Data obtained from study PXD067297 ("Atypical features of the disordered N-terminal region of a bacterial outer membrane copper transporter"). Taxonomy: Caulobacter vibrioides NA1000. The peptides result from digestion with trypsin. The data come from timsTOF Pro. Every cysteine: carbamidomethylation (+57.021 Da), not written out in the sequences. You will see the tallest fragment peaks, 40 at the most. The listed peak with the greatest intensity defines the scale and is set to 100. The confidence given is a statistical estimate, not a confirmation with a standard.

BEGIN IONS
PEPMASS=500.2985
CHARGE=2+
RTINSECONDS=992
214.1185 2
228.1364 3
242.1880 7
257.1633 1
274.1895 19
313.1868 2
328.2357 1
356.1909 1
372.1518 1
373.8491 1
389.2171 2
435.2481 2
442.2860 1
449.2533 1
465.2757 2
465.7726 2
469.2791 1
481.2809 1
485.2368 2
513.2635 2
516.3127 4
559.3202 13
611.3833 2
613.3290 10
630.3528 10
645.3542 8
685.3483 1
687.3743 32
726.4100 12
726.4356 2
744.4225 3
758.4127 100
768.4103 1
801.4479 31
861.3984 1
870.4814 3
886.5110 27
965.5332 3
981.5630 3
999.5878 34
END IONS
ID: LKAGAGLDVR, 0.99
PTMs: none | Calculated mass: 998.5873 Da | Explained intensity: 76% | Cleavages seen: 7 of 9 | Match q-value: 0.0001 | From protein: Iron-regulated outer membrane virulence protein (CCNA_01196, A0A0H3C8V7) | Location: 601-610 | Taxon: Caulobacter vibrioides | Precursor neutral mass: 998.582 Da | Stretches of unproven order: G6-L7, V9-R10
Annotation:
758.4127: y8+
999.5878: precursor+
687.3743: y7+
886.5110: y9+
274.1895: y2+
559.3202: y5+
726.4100: b8+
613.3290: y6-NH3+
630.3528: y6+
242.1880: b2+
611.3833: b7+
435.2481: y9-NH3++
389.2171: y3+
481.2809: b6-NH3+
257.1633: y2-NH3+
Probable second peptide in the scan: AKGVELEVR (2+), giving y4+ 516.3127, y5+ 645.3542, y6+ 744.4225, y7+ 801.4479